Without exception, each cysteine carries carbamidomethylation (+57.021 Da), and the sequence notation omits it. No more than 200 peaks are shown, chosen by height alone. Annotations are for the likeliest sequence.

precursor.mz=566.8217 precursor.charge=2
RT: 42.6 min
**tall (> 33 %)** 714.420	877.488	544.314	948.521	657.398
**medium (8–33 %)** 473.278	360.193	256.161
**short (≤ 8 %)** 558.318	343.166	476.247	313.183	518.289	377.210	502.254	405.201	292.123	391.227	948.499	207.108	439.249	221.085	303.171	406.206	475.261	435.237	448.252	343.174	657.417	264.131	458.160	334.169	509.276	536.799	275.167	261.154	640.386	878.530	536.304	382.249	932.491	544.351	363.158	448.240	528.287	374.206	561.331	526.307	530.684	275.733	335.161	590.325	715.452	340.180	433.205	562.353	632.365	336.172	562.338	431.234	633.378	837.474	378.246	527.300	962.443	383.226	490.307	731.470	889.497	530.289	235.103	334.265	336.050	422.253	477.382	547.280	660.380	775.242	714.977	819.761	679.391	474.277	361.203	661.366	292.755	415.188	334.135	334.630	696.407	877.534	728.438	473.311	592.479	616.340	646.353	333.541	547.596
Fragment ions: b(3) 256.16, y(3) 303.17, y(4)-NH3 343.17, y(4) 360.19, y(9)^2 439.25, a(5) 448.25, y(5) 473.28, y(5) iso1 474.28, b(5) 476.25, y(6) 544.31, precursor-NH3^2 558.32, y(7) 657.40, y(8) 714.42, y(9) 877.49, y(10) 948.52
Call: ALAYGLAIGGAR, 0.99
Mods: none | Calculated mass: 1131.6400 Da | Intensity explained: 68% | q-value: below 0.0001

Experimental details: Protease used: trypsin.